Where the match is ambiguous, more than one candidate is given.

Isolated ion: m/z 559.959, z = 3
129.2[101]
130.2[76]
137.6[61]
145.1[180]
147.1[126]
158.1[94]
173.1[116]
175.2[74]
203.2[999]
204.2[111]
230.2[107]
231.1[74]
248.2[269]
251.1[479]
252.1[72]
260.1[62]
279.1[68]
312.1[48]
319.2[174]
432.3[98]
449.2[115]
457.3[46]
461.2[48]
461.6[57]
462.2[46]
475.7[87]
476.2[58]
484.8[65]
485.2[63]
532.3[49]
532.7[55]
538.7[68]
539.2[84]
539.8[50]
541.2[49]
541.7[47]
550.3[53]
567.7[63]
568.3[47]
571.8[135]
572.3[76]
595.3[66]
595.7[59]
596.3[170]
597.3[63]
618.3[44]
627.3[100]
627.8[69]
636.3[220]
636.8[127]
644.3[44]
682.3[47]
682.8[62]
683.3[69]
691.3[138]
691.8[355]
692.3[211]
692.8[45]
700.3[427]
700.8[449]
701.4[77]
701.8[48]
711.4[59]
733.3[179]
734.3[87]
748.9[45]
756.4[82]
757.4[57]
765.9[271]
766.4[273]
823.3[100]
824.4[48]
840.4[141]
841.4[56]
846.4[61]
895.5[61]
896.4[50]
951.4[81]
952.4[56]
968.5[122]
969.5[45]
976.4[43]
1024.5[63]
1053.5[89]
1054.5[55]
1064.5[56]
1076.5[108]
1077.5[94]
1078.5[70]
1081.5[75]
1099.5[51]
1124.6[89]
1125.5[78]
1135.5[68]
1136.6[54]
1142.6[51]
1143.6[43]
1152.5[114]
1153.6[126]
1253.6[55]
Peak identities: 129.2 [y1-H2O] | 147.1 [y1] | 230.2 [y2-H2O] | 248.2 [y2] | 251.1 [a2] | 279.1 [b2] | 319.2 [y3] | 432.3 [y4] | 571.8 [y10 2+] | 627.3 [y11-H2O 2+] | 636.3 [y11 2+] | 691.8 [y12-NH3 2+ or y12-H2O 2+] | 700.8 [y12 2+] | 756.4 [y7] | 765.9 [y13 2+] | 1142.6 [y10] | 1143.6 [y10 isotope]
Putative peptide: FMQETERPVQIATK (0.99)
Intensity explained: 29%
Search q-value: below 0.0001
From protein: Aldo/keto reductase (Tery_0458, Q119A8)
Protein's organism: Trichodesmium erythraeum
Order taken from the database: T5-R7, P8-Q10

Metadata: Source organism: Trichodesmium erythraeum IMS101. Sample conditions: strain: IMS101. Digest: trypsin. Mass spectrometer: Orbitrap Fusion. Fragment masses are of low resolution, good to about 0.5 m/z.